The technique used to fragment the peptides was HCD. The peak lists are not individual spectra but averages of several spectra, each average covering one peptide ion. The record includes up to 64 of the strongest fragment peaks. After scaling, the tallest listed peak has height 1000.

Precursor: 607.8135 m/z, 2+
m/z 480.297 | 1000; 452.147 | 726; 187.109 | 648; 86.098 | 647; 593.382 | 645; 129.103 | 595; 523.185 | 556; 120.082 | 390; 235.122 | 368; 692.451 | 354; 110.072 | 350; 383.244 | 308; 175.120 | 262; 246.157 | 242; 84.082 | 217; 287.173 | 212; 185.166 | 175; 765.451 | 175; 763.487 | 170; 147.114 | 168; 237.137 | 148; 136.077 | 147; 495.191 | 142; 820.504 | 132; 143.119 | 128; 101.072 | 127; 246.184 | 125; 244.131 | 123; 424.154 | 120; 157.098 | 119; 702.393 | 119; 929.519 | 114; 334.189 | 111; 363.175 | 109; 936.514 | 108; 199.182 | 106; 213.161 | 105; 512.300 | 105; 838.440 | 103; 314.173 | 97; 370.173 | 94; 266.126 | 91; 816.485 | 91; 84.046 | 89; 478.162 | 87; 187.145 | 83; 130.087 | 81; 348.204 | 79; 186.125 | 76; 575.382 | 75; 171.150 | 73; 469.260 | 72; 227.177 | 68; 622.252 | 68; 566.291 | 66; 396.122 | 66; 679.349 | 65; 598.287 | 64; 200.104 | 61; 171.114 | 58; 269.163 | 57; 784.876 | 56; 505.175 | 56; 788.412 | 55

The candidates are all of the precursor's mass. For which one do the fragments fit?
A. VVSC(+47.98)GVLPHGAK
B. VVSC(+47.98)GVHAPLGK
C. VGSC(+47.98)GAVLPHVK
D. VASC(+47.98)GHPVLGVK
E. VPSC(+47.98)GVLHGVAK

The answer is C.

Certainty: confident, 99%
Explained peaks: y1 at 147.11, y2 at 246.18, y3 at 383.24, y4 at 480.30, y5 at 593.38, y6 at 692.45, y7 at 763.49, y8 at 820.50, b2 at 157.10, b3 at 244.13, b5 at 452.15, b6 at 523.19, b7 at 622.25, y1-NH3 at 130.09, b6-H2O at 505.18, a2 at 129.10, a5 at 424.15, a6 at 495.19, internal AV-CO at 143.12, internal AV at 171.11, internal VL-CO at 185.17, internal VL at 213.16, internal PH at 235.12, internal HV at 237.14, internal PHV at 334.19, internal LPH at 348.20, immonium K-NH3 at 84.08, immonium L/I at 86.10, immonium H at 110.07